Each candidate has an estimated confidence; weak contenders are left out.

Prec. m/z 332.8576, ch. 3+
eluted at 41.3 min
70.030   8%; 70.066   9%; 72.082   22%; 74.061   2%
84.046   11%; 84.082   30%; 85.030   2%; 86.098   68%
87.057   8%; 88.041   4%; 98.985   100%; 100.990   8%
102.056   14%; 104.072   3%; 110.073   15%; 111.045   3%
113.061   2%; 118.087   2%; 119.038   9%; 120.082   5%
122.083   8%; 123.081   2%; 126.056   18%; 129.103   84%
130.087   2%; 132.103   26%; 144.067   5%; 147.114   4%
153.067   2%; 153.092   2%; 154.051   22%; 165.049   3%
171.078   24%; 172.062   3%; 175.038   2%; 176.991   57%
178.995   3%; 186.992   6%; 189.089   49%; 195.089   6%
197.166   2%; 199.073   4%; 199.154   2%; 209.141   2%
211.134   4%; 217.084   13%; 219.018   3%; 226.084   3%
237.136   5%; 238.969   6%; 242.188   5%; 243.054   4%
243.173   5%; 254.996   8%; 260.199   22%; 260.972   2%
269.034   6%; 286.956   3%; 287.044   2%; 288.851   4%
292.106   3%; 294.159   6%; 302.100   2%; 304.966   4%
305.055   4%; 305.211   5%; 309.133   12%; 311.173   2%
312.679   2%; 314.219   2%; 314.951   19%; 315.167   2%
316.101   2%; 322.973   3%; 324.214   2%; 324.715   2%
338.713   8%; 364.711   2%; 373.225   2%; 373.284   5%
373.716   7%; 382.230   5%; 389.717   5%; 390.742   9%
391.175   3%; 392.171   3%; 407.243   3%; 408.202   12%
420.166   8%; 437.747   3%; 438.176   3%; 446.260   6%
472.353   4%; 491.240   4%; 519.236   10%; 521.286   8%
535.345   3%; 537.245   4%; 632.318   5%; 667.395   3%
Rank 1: SENGHVIKL
P(correct): 99%
Close rivals: none found
Theoretical neutral mass: 995.5400 Da | Backbone bonds with an ion: 6 of 8 | Protein match: Inactive dipeptidyl peptidase 10 (DPP10, Q8N608) | Location: 98-106 | Taxon: Homo sapiens | Precursor neutral mass: 995.551 Da
Peak annotations: {"immonium V": 72.08, "immonium E-H2O": 84.05, "immonium K-NH3": 84.08, "immonium L/I": 86.10, "immonium N": 87.06, "immonium E": 102.06, "immonium H": 110.07, "y_1": 132.10, "a_2": 189.09, "b_2-H2O": 199.07, "b_2": 217.08, "y_2-H2O": 242.19, "y_2-NH3": 243.17, "y_2": 260.20, "int. GHV": 294.16, "y_5++": 305.21, "int. NGH": 309.13, "y_3": 373.28, "y_7-NH3++": 382.23, "y_7++": 390.74, "int. GHVI": 407.24, "int. NGHV": 408.20, "int. ENGH": 438.18, "y_8-H2O++": 446.26, "y_4": 472.35}

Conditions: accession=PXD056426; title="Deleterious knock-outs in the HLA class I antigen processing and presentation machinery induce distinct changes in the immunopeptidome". The sample analysed here came from Homo sapiens. Sample details: strain: HAP1; material: cultured cells; extract: HLA class I immunopeptides (W6/32 immunoprecipitation). The spectra come from peptides that were not subjected to protease digestion. The peptide ions were fragmented by HCD; the mass spectrometer was Q Exactive HF.